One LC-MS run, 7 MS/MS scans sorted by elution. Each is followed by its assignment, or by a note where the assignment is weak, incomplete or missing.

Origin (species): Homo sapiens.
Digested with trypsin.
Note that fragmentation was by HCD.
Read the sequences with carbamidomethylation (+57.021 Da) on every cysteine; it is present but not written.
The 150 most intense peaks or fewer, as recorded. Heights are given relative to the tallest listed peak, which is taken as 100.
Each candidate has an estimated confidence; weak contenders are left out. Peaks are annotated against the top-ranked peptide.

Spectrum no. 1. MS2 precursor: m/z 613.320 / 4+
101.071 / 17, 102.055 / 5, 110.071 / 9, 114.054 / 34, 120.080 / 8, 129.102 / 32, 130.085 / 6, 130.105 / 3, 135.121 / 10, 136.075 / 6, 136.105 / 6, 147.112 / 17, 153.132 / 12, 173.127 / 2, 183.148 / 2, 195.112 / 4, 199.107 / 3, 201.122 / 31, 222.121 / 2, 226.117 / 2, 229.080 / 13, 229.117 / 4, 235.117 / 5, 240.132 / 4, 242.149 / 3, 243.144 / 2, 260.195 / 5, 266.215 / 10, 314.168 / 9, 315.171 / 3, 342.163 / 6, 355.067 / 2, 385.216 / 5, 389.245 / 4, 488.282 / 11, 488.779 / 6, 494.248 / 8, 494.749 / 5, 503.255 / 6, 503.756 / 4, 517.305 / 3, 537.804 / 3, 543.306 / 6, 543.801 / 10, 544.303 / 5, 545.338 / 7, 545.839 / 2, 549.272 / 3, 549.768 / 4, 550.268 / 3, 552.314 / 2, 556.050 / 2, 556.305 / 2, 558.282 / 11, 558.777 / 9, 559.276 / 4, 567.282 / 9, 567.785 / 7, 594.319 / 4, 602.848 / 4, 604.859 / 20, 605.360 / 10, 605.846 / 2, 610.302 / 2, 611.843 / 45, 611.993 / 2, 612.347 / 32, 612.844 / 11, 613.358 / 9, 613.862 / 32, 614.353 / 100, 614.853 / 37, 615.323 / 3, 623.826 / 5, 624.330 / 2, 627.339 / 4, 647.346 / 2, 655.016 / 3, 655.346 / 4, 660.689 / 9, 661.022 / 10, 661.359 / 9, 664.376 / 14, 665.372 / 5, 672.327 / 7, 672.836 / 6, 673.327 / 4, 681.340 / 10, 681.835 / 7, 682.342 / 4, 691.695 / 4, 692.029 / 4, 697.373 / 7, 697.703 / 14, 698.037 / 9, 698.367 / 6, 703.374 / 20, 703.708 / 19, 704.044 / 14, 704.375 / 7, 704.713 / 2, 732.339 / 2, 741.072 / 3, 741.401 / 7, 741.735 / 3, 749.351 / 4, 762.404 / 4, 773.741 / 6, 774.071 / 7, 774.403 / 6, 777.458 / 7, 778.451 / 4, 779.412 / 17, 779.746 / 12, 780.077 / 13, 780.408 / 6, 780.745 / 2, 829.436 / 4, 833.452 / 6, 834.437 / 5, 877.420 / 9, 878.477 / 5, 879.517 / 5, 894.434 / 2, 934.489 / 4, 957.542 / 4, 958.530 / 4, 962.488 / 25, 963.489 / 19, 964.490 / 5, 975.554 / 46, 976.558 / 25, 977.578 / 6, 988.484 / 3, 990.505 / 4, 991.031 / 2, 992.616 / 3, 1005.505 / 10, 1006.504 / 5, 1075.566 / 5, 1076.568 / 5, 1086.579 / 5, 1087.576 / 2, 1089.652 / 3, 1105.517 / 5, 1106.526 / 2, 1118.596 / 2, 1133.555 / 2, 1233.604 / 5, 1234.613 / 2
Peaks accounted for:
mz,ion
975.554,y_8
129.102,y_1-H2O
976.558,y_8+i
703.374,y_17³⁺
703.708,y_17³⁺+i
101.071,imm(Q)
147.112,y_1
779.412,y_19³⁺
704.044,y_17³⁺+2i
664.376,y_5
780.077,y_19³⁺+2i
779.746,y_19³⁺+i
488.282,y_8²⁺
661.022,y_16³⁺+i
543.801,y_9-NH3²⁺
660.689,y_16³⁺
661.359,y_16³⁺+2i
120.080,imm(F)
741.401,y_18³⁺+i
704.375,y_17³⁺+3i
777.458,y_6
130.085,y_1-NH3
488.779,y_8²⁺+i
780.408,y_19³⁺+3i
543.306,y_9-H2O²⁺
136.075,imm(Y)
503.255,IFQN internal
1086.579,y_9-NH3
102.055,imm(E)
544.303,y_9-NH3²⁺+i
385.216,QKQ internal
957.542,y_8-H2O
958.530,y_8-NH3
389.245,y_3
741.072,y_18³⁺
517.305,y_4
130.105,y_1-H2O+i
741.735,y_18³⁺+2i
552.314,y_9²⁺
1087.576,y_9-NH3+i
647.346,y_5-NH3
What it could be:
#1 [Carbamyl]-ADIQTERAYQKQPTIFQNKK: 0.99

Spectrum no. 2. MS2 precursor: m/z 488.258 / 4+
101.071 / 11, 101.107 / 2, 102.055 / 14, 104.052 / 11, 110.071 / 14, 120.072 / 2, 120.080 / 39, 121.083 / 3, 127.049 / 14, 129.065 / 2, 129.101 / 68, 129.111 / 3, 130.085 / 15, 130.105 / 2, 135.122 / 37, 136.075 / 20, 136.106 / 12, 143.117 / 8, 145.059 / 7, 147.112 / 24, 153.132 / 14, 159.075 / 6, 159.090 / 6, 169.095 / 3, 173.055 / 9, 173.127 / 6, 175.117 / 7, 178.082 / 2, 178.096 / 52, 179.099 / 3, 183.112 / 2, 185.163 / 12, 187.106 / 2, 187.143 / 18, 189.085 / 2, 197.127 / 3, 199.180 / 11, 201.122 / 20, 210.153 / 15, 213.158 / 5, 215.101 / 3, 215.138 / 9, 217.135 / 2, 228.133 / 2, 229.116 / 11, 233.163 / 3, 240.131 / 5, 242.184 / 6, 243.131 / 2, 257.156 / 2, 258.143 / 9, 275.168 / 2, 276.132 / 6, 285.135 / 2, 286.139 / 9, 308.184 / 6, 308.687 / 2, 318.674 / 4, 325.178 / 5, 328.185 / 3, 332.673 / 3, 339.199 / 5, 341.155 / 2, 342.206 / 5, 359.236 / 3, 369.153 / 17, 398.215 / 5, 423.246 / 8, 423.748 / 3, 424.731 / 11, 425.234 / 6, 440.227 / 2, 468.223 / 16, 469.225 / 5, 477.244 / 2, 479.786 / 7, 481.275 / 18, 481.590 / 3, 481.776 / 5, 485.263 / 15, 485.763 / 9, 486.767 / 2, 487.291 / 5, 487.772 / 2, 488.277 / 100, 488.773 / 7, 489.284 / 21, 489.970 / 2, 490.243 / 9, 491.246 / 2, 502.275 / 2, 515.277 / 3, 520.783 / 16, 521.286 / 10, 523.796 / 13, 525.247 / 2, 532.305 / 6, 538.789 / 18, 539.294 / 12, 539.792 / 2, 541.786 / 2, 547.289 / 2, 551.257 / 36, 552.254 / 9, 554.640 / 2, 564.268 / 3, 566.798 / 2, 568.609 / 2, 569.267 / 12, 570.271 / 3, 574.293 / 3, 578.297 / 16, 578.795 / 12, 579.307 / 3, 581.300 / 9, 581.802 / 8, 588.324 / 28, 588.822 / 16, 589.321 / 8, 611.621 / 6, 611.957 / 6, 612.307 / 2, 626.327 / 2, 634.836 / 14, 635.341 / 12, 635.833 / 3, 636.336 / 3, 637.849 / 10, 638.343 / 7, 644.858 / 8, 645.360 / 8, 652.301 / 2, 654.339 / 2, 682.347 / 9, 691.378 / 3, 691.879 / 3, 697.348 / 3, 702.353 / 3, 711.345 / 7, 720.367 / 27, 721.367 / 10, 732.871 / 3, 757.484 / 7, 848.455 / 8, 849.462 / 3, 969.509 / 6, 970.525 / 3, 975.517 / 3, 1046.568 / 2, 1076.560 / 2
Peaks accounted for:
mz,ion
129.101,y_1-H2O
120.080,imm(F)
551.257,b_4-H2O
147.112,y_1
136.075,imm(Y)
578.297,y_10²⁺
520.783,y_9²⁺
130.085,y_1-NH3
485.263,y_8²⁺
110.071,imm(H)
634.836,y_11²⁺
635.341,y_11²⁺+i
569.267,b_4
578.795,y_10²⁺+i
521.286,y_9²⁺+i
485.763,y_8²⁺+i
682.347,b_5
969.509,y_8
242.184,y_2-H2O
691.378,y_12²⁺
691.879,y_12²⁺+i
570.271,b_4+i
564.268,b_14³⁺
129.111,imm(R)
121.083,imm(F)+i
101.107,imm(K)
178.082,a_1
130.105,y_1-H2O+i
626.327,y_11-NH3²⁺
What it could be:
#1 [Acetyl]-YYVTIIDAPGHRDFIK: 0.90

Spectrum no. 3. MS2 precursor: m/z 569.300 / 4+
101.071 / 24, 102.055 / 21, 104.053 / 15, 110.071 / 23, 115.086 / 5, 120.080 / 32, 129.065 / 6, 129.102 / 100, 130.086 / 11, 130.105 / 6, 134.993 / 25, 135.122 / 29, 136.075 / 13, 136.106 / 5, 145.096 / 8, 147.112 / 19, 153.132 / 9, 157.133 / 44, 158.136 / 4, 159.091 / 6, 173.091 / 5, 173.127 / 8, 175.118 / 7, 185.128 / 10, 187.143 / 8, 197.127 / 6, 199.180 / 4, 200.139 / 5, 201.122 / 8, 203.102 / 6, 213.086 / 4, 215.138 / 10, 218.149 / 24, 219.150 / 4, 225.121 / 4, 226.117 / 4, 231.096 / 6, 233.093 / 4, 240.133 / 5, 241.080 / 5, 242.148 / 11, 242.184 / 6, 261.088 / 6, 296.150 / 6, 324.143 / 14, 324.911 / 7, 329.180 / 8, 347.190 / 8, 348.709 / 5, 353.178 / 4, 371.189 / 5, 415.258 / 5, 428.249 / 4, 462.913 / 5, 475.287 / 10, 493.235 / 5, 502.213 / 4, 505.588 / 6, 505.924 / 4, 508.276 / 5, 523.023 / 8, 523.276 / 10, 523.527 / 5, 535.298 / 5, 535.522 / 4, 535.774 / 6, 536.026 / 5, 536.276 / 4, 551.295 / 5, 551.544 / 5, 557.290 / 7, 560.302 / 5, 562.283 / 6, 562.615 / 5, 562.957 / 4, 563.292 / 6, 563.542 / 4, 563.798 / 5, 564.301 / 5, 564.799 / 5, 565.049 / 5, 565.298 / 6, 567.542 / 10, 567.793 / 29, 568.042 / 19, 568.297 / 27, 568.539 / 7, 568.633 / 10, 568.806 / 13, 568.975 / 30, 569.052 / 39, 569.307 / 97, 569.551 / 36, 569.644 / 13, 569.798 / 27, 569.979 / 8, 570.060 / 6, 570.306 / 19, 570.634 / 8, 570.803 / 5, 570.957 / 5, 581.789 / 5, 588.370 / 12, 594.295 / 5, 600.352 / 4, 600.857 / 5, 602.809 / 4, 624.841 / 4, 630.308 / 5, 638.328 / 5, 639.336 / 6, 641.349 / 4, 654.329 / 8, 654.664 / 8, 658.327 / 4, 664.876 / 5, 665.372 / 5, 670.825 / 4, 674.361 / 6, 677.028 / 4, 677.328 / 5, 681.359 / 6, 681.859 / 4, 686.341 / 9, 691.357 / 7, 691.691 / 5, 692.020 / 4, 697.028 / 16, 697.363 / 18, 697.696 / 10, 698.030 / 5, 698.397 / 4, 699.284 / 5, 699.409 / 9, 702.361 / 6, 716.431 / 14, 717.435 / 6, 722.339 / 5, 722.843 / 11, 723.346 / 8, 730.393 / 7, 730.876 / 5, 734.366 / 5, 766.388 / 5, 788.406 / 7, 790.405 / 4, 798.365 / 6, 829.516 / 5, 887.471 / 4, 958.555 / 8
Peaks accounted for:
mz,ion
129.102,y_1-H2O
569.307,parent⁴⁺+i
157.133,a_2
569.052,parent⁴⁺
218.149,y_2
101.071,imm(Q)
102.055,imm(E)
147.112,y_1
697.363,y_17³⁺+i
697.028,y_17³⁺
104.053,imm(M)
716.431,y_6
588.370,y_5
722.843,b_12²⁺
130.086,y_1-NH3
185.128,b_2
475.287,y_4
697.696,y_17³⁺+2i
523.276,y_17⁴⁺+i
686.341,b_6
699.409,y_6-NH3
723.346,b_12²⁺+i
654.329,y_16³⁺
201.122,y_2-NH3
523.023,y_17⁴⁺
329.180,y_3-H2O
654.664,y_16³⁺+i
347.190,y_3
958.555,y_8
730.393,y_12²⁺
557.290,b_5
717.435,y_6+i
130.105,y_1-H2O+i
551.295,y_18⁴⁺
829.516,y_7
415.258,y_7²⁺
698.030,y_17³⁺+3i
665.372,y_11²⁺+i
594.295,b_10²⁺
664.876,y_11²⁺
535.298,y_9-NH3²⁺
200.139,y_2-H2O
551.544,y_18⁴⁺+i
523.527,y_17⁴⁺+2i
600.857,y_10²⁺+i
371.189,ELQ internal
600.352,y_10²⁺
658.327,b_11²⁺
353.178,ELQ-H2O internal
428.249,b_4
219.150,y_2+i
158.136,a_2+i
502.213,KDEE internal
What it could be:
#1 ALKDEEKMELQEIQLKEAK via the M+1 peak: 0.90

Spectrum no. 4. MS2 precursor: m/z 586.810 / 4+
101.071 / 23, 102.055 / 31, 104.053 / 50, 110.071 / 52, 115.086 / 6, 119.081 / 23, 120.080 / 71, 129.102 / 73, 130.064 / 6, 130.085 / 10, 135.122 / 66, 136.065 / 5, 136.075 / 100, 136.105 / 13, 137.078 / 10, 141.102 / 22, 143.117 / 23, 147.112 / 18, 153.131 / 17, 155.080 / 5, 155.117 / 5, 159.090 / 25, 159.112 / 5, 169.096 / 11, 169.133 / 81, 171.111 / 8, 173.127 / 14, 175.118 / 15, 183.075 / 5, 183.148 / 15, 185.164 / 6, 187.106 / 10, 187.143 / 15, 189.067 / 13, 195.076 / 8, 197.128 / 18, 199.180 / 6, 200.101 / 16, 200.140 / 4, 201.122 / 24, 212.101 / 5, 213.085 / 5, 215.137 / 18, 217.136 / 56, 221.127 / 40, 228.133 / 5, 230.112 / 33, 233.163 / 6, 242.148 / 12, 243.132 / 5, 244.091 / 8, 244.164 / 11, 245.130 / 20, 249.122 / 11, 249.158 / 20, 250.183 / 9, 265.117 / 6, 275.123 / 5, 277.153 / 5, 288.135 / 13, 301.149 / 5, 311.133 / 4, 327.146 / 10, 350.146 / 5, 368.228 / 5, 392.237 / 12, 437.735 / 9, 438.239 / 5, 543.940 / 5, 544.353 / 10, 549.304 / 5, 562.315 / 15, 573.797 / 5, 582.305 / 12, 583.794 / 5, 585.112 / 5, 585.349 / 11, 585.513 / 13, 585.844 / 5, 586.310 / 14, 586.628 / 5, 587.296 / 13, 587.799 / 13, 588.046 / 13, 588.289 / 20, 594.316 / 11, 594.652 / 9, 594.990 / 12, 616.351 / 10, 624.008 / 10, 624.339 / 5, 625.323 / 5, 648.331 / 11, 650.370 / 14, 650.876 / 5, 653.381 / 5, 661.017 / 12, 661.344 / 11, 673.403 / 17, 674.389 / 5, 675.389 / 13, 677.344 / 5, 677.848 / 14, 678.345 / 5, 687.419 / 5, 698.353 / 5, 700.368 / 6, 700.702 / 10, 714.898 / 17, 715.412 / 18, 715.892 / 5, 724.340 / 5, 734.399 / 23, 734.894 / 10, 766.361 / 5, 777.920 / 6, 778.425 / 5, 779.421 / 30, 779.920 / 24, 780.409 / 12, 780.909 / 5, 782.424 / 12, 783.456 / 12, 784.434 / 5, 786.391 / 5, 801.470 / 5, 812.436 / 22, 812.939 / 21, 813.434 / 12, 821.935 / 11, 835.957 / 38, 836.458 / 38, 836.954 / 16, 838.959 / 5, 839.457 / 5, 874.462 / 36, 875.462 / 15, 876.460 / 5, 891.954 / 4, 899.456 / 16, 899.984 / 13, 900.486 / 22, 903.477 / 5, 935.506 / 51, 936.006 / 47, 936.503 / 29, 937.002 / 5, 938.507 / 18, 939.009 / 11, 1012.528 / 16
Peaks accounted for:
mz,ion
217.136,a_2
935.506,y_17²⁺
104.053,imm(M)
936.006,y_17²⁺+i
836.458,y_15²⁺+i
835.957,y_15²⁺
102.055,imm(E)
779.421,y_14²⁺
936.503,y_17²⁺+2i
779.920,y_14²⁺+i
101.071,imm(Q)
900.486,y_16²⁺+i
245.130,b_2
714.898,y_13²⁺
673.403,y_6
836.954,y_15²⁺+2i
175.118,y_1
650.370,y_12²⁺
677.848,b_12-H2O²⁺
899.984,y_16²⁺
582.305,parent-NH3⁴⁺
544.353,y_5
624.008,y_17³⁺
700.702,y_19³⁺+i
700.368,y_19³⁺
786.391,b_14²⁺
678.345,b_12-H2O²⁺+i
301.149,TQA internal
937.002,y_17²⁺+3i
650.876,y_12²⁺+i
624.339,y_17³⁺+i
What it could be:
#1 LMTQAQLEEATRQAVEAAKVR via the M+1 peak: 0.75
#2 LMTQ[Deamidated]AQLEEATRQAVEAAKVR: 0.10
A deamidated peptide is hard to tell from a heavier isotope of the unmodified one.

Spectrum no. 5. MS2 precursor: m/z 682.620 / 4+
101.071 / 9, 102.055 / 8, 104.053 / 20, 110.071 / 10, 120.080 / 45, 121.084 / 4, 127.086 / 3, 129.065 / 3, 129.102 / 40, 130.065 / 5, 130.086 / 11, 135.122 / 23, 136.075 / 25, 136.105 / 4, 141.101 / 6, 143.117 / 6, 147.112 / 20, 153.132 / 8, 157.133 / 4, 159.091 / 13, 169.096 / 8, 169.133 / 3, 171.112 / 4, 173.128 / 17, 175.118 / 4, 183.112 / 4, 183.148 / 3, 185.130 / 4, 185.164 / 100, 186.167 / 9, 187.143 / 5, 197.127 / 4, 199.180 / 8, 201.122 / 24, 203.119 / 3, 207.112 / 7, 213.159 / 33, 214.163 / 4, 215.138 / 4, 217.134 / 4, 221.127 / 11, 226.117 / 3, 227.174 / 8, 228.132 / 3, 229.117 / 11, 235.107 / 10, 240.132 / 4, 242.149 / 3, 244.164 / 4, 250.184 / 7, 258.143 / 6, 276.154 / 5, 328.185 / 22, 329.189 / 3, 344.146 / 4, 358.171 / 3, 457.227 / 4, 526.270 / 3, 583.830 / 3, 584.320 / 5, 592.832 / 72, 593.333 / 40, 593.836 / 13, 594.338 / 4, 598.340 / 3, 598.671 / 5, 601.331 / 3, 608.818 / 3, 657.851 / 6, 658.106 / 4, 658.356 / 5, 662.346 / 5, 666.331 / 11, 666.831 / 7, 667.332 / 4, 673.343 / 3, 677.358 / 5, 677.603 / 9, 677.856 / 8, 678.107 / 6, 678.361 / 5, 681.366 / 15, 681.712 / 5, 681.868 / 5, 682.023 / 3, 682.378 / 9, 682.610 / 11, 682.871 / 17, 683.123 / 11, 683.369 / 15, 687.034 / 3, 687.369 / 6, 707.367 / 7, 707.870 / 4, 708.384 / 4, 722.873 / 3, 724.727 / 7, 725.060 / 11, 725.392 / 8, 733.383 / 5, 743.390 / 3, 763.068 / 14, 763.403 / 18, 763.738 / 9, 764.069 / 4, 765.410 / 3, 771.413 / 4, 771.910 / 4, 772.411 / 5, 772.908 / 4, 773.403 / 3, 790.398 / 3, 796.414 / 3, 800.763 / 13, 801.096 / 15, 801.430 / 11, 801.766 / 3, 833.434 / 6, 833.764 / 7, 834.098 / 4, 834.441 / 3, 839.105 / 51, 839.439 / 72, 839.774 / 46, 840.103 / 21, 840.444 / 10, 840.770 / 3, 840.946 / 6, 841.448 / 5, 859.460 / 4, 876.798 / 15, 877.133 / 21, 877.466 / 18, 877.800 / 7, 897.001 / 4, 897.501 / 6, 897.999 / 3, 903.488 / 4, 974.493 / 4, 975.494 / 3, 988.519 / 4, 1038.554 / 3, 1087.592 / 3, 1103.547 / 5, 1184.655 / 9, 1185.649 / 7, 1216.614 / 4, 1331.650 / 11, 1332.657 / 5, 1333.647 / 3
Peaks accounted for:
mz,ion
185.164,a_2
839.439,y_22³⁺+i
592.832,y_10²⁺
839.105,y_22³⁺
839.774,y_22³⁺+2i
120.080,imm(F)
593.333,y_10²⁺+i
129.102,y_1-H2O
213.159,b_2
201.122,LD-CO internal
328.185,b_3
877.133,y_23³⁺+i
840.103,y_22³⁺+3i
147.112,y_1
877.466,y_23³⁺+2i
763.403,y_20³⁺+i
876.798,y_23³⁺
801.096,y_21³⁺+i
763.068,y_20³⁺
593.836,y_10²⁺+2i
800.763,y_21³⁺
130.086,y_1-NH3
801.430,y_21³⁺+2i
725.060,y_19³⁺+i
229.117,LD internal
186.167,a_2+i
763.738,y_20³⁺+2i
101.071,imm(Q)
1184.655,y_10
102.055,imm(E)
169.096,PA internal
227.174,LI internal
725.392,y_19³⁺+2i
199.180,LI-CO internal
1185.649,y_10+i
724.727,y_19³⁺
877.800,y_23³⁺+3i
707.367,y_13²⁺
687.369,y_18³⁺+i
258.143,y_2-H2O
141.101,PA-CO internal
657.851,y_23⁴⁺
658.356,y_23⁴⁺+2i
772.411,b_14²⁺
276.154,y_2
584.320,y_10-NH3²⁺
157.133,AL-CO internal
344.146,DLD internal
771.910,y_14²⁺+i
771.413,y_14²⁺
185.130,AL internal
594.338,y_10²⁺+3i
903.488,y_7
764.069,y_20³⁺+3i
658.106,y_23⁴⁺+i
707.870,y_13²⁺+i
121.084,imm(F)+i
457.227,LDLD internal
772.908,b_14²⁺+i
214.163,b_2+i
801.766,y_21³⁺+3i
790.398,y_6
583.830,y_10-H2O²⁺
329.189,b_3+i
687.034,y_18³⁺
773.403,b_14²⁺+2i
358.171,DKGG internal
What it could be:
#1 VLDLDLFRVDKGGDPALIRETQEK: 0.99

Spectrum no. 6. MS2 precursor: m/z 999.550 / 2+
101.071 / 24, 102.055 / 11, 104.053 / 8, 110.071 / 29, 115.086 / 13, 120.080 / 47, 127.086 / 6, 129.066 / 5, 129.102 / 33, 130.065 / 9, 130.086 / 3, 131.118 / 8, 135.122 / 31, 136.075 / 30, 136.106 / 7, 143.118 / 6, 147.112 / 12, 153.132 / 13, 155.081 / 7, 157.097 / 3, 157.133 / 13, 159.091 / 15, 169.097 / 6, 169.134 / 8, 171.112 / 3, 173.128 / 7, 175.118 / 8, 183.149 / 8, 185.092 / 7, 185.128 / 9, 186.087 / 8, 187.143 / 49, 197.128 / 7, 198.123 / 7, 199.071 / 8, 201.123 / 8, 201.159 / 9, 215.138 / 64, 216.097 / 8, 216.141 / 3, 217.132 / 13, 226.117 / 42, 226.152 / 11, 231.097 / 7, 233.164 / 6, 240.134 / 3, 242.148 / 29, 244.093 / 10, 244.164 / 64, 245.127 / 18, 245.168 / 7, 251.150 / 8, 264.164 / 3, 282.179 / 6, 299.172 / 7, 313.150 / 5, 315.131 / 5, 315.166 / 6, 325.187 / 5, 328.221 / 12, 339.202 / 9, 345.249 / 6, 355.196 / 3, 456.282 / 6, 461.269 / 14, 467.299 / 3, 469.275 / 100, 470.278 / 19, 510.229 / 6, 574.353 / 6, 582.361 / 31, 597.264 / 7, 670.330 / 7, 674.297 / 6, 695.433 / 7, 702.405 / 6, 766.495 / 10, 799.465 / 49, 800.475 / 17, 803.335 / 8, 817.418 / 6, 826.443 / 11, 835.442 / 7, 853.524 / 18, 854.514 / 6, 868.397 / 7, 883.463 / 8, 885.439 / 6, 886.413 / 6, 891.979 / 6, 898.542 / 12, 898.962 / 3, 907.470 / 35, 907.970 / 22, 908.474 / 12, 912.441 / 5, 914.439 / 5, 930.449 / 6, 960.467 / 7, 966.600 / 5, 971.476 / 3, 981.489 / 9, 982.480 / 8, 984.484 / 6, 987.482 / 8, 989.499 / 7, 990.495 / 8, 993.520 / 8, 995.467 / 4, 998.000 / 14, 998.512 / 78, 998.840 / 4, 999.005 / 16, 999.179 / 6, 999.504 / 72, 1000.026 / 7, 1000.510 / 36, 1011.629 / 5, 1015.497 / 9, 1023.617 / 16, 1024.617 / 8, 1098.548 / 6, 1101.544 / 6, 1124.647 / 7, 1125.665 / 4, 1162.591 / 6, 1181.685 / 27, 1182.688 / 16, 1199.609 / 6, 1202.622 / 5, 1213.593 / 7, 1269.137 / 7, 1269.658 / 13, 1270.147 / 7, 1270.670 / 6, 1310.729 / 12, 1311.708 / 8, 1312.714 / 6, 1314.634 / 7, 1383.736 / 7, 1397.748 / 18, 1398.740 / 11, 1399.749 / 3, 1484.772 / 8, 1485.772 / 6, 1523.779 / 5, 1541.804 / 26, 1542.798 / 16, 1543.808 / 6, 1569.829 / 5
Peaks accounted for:
mz,ion
469.275,y_4
244.164,y_2
215.138,b_2
187.143,a_2
129.102,y_1-H2O
582.361,y_5
1181.685,y_12
1541.804,y_16
101.071,imm(Q)
470.278,y_4+i
1397.748,y_14
853.524,y_8
1542.798,y_16+i
1182.688,y_12+i
1023.617,y_10
328.221,b_3
147.112,y_1
1310.729,y_13
102.055,imm(E)
226.152,y_2-H2O
826.443,y_17-H2O²⁺
1398.740,y_14+i
339.202,LPQ internal
216.097,GTG internal
1024.617,y_10+i
883.463,y_18-NH3²⁺
1484.772,y_15
670.330,b_7-NH3
299.172,LQG internal
245.168,y_2+i
197.128,b_2-H2O
835.442,y_17²⁺
1124.647,y_11
1213.593,b_13-H2O
695.433,y_6
1543.808,y_16+2i
891.979,y_18²⁺
1485.772,y_15+i
456.282,b_4
1523.779,y_16-H2O
966.600,y_9
1399.749,y_14+2i
130.086,y_1-NH3
355.196,y_3-NH3
216.141,b_2+i
What it could be:
#1 TILQGSSEGTGLSALLPQPK via the M+1 peak: 0.90
Further peaks fit a co-eluting peptide: ALPFWNEEIVPQIKEGK/2 at m/z 999.54, with b_2 185.128, b_3 282.179, y_4 461.269, y_5 574.353, y_7 799.465, b_10 1199.609, y_12 1383.736, y_13 1569.829

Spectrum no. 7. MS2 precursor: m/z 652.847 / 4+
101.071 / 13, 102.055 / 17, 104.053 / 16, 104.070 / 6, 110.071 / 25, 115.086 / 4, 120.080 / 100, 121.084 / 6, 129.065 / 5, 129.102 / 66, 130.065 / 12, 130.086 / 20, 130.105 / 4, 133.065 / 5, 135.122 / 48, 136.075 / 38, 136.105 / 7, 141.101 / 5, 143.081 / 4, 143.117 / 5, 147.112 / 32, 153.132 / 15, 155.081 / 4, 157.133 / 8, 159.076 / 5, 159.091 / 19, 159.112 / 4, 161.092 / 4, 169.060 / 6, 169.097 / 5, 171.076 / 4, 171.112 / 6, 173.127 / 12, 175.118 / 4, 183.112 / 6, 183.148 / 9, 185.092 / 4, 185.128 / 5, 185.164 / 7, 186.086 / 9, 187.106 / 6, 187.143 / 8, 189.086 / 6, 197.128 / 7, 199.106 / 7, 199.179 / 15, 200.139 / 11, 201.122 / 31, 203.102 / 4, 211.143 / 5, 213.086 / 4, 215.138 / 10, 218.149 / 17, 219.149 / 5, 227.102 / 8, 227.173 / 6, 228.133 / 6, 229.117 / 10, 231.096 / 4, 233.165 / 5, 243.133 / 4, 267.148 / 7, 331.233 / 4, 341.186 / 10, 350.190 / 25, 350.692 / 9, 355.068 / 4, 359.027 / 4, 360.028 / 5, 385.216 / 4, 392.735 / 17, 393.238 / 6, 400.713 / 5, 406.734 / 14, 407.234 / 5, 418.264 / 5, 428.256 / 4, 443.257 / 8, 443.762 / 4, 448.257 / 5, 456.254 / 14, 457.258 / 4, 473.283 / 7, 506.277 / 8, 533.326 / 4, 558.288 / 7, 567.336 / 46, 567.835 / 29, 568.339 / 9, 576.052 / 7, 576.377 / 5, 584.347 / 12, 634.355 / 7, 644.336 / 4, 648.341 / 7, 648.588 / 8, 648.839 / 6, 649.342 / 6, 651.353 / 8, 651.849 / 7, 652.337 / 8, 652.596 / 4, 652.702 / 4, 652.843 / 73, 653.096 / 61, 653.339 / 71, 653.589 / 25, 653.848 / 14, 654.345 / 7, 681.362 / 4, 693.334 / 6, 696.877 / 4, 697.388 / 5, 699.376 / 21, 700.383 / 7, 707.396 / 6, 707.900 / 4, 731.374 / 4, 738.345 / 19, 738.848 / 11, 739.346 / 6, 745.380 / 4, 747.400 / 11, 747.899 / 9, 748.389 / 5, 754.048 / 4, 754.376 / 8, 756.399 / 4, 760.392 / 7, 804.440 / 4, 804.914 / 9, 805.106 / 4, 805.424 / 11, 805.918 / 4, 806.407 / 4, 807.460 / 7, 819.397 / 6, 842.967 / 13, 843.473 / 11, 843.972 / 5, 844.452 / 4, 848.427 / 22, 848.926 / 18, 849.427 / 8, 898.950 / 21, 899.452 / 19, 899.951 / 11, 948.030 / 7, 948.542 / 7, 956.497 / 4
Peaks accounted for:
mz,ion
120.080,imm(F)
652.843,parent⁴⁺
129.102,y_1-H2O
653.096,parent⁴⁺+i
567.336,y_10²⁺
147.112,y_1
201.122,y_2-NH3
567.835,y_10²⁺+i
350.190,b_6²⁺
848.427,y_16²⁺
699.376,b_6
898.950,y_17²⁺
130.086,y_1-NH3
899.452,y_17²⁺+i
738.345,b_14²⁺
848.926,y_16²⁺+i
218.149,y_2
456.254,b_4
406.734,b_7²⁺
584.347,b_5
738.848,b_14²⁺+i
747.400,y_14²⁺
200.139,y_2-H2O
899.951,y_17²⁺+2i
341.186,b_6-H2O²⁺
747.899,y_14²⁺+i
568.339,y_10²⁺+2i
804.914,y_15²⁺
350.692,b_6²⁺+i
648.588,parent-NH3⁴⁺
849.427,y_16²⁺+2i
700.383,b_6+i
558.288,b_10²⁺
648.341,parent-H2O⁴⁺
739.346,b_14²⁺+2i
121.084,imm(F)+i
648.839,parent-NH3⁴⁺+i
693.334,b_19³⁺
407.234,b_7²⁺+i
448.257,b_8-H2O²⁺
418.264,y_4
696.877,y_13²⁺
428.256,a_4
457.258,b_4+i
385.216,b_3
331.233,y_3
130.105,y_1-H2O+i
681.362,b_6-H2O
What it could be:
#1 RDLAKDITSDTSGDFRN[Deamidated]ALLSLAK: 0.99